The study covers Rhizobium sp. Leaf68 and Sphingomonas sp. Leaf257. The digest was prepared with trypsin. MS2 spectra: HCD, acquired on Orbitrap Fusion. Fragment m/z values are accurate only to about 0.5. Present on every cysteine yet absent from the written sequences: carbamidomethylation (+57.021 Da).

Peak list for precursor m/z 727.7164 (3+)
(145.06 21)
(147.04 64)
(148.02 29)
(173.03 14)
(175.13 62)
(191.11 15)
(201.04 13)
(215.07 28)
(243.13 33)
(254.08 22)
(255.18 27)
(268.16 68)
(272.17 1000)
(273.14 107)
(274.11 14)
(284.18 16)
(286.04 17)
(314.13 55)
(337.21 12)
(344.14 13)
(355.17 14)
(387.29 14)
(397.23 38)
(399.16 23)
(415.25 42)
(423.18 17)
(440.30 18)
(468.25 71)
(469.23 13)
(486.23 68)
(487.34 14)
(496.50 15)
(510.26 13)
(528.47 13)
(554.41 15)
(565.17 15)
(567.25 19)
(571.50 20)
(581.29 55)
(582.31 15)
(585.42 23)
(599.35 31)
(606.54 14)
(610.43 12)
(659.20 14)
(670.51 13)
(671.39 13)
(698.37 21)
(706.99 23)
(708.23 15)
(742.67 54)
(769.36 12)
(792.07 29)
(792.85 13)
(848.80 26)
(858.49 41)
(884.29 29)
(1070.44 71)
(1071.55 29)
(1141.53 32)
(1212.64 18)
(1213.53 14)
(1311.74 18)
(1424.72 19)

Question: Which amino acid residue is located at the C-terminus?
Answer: That is arginine (R).

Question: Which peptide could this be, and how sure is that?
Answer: {"ATLEAIVAAPDQFPRDVDPR": 0.99}

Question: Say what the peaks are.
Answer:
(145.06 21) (a(2)+)
(147.04 64) (?)
(148.02 29) (?)
(173.03 14) (?)
(175.13 62) (y(1)+)
(191.11 15) (?)
(201.04 13) (?)
(215.07 28) (?)
(243.13 33) (?)
(254.08 22) (y(2)-H2O+)
(255.18 27) (y(2)-NH3+)
(268.16 68) (b(3)-H2O+)
(272.17 1000) (y(2)+)
(273.14 107) (?)
(274.11 14) (?)
(284.18 16) (?)
(286.04 17) (?)
(314.13 55) (?)
(337.21 12) (?)
(344.14 13) (?)
(355.17 14) (?)
(387.29 14) (?)
(397.23 38) (b(4)-H2O+)
(399.16 23) (?)
(415.25 42) (b(4)+)
(423.18 17) (?)
(440.30 18) (?)
(468.25 71) (?)
(469.23 13) (?)
(486.23 68) (?)
(487.34 14) (?)
(496.50 15) (?)
(510.26 13) (?)
(528.47 13) (?)
(554.41 15) (?)
(565.17 15) (?)
(567.25 19) (?)
(571.50 20) (?)
(581.29 55) (b(6)-H2O+)
(582.31 15) (b(6)-H2O+ isotope)
(585.42 23) (?)
(599.35 31) (b(6)+)
(606.54 14) (?)
(610.43 12) (?)
(659.20 14) (?)
(670.51 13) (?)
(671.39 13) (?)
(698.37 21) (b(7)+)
(706.99 23) (y(12)++)
(708.23 15) (?)
(742.67 54) (y(13)++)
(769.36 12) (?)
(792.07 29) (y(14)++)
(792.85 13) (?)
(848.80 26) (?)
(858.49 41) (?)
(884.29 29) (?)
(1070.44 71) (?)
(1071.55 29) (?)
(1141.53 32) (?)
(1212.64 18) (?)
(1213.53 14) (?)
(1311.74 18) (?)
(1424.72 19) (b(14)+)